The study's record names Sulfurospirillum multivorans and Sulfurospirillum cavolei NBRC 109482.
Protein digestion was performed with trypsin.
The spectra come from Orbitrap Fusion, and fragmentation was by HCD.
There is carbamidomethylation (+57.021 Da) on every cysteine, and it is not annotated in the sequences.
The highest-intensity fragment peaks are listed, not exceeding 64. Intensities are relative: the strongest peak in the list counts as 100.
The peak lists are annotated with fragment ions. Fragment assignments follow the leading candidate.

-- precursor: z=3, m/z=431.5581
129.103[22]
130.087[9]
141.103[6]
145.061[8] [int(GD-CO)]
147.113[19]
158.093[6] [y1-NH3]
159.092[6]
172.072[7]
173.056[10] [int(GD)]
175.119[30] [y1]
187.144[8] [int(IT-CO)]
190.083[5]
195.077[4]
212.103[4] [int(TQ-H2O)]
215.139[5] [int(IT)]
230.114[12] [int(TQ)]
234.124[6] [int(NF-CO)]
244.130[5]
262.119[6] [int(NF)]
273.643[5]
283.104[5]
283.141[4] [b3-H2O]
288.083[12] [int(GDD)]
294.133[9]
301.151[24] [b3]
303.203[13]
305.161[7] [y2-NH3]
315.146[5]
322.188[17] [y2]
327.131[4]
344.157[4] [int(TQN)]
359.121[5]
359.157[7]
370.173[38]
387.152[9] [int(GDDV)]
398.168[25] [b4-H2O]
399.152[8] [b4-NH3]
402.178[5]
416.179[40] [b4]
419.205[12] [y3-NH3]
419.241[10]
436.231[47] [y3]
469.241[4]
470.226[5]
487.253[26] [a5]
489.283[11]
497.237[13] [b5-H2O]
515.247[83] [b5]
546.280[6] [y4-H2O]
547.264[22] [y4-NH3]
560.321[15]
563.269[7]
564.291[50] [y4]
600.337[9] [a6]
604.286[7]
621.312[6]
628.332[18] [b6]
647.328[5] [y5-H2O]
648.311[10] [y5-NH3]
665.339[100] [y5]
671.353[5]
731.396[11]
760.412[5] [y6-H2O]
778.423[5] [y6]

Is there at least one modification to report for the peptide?
The answer is no.

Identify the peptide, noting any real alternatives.
KGDDVITQNFR
Estimated probability: 0.99